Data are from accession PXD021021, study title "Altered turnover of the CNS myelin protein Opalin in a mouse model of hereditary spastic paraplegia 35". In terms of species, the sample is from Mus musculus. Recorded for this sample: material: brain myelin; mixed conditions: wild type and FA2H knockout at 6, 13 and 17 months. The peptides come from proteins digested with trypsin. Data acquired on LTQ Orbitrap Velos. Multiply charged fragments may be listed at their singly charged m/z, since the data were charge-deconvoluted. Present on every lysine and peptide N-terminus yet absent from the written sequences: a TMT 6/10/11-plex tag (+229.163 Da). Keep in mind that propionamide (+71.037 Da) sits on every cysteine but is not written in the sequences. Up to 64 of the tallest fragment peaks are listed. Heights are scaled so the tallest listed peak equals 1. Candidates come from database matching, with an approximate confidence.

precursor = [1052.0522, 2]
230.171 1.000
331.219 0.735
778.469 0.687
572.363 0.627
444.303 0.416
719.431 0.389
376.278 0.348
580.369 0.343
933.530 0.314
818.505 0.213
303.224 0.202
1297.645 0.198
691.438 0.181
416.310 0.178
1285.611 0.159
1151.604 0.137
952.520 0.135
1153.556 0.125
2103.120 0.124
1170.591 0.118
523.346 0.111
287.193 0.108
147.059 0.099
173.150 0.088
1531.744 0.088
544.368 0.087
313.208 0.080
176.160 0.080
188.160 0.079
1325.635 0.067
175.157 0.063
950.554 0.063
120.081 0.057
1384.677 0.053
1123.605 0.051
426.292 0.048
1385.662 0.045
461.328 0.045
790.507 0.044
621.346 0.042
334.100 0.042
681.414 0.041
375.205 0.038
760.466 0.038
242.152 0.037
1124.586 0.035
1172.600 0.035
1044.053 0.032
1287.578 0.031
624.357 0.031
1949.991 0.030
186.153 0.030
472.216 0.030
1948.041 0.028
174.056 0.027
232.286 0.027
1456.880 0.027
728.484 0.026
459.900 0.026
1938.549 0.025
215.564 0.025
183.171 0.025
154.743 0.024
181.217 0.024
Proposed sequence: TIQFVDW[Dioxidation]CPTGFK
Confidence: 90%
Other possibilities: none found
Chemical formula: C92[13C]8H149N19[15N]2O26S; Calculated mass: 2102.0912 Da; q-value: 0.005
Annotated peaks: 376.278 [y1] | 523.346 [y2] | 580.369 [y3] | 681.414 [y4] | 778.469 [y5] | 952.520 [y6] | 1170.591 [y7] | 1285.611 [y8] | 1384.677 [y9] | 1531.744 [y10] | 331.219 [b1] | 444.303 [b2] | 572.363 [b3] | 719.431 [b4] | 818.505 [b5] | 933.530 [b6] | 1151.604 [b7] | 1325.635 [b8] | 760.466 [y5-H2O] | 1153.556 [y7-NH3] | 426.292 [b2-H2O] | 303.224 [a1] | 416.310 [a2] | 544.368 [a3] | 691.438 [a4] | 790.507 [a5] | 1123.605 [a7] | 1297.645 [a8] | 242.152 [internal IQ] | 375.205 [internal QFV] | 120.081 [imm F] | 230.171 [cleaved tag]